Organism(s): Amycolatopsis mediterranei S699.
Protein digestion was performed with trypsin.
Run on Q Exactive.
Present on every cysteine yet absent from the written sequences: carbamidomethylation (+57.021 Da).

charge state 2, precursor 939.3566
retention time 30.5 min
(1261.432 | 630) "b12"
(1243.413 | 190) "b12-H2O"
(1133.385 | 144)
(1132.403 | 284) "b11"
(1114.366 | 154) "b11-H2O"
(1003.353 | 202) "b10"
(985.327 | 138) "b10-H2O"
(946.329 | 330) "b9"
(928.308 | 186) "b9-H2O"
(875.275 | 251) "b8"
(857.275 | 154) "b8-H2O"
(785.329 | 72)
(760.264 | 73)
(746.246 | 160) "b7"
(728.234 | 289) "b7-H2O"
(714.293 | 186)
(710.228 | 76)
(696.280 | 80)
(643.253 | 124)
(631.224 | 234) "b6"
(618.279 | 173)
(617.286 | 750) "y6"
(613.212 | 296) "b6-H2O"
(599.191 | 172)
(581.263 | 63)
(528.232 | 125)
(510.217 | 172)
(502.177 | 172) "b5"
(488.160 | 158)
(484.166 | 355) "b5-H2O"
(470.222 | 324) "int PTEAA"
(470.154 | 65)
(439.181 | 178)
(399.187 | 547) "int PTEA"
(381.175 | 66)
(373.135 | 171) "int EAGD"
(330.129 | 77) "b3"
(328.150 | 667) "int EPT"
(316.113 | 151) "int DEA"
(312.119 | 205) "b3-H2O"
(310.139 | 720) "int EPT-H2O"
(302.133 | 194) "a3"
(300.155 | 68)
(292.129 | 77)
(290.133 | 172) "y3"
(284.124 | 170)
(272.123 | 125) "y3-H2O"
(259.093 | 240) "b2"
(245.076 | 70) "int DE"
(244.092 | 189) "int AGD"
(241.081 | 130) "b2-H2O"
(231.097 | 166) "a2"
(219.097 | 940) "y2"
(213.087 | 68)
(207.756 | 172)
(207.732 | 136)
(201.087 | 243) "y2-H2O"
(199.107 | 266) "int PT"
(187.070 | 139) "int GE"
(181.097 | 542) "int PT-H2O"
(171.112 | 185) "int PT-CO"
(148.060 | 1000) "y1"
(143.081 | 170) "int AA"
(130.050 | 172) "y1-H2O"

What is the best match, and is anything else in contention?
* EEAGDEDEAGEEPTEAAE - high

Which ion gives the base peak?
m/z 148.060 = y1; the last residue (E), charge 1+.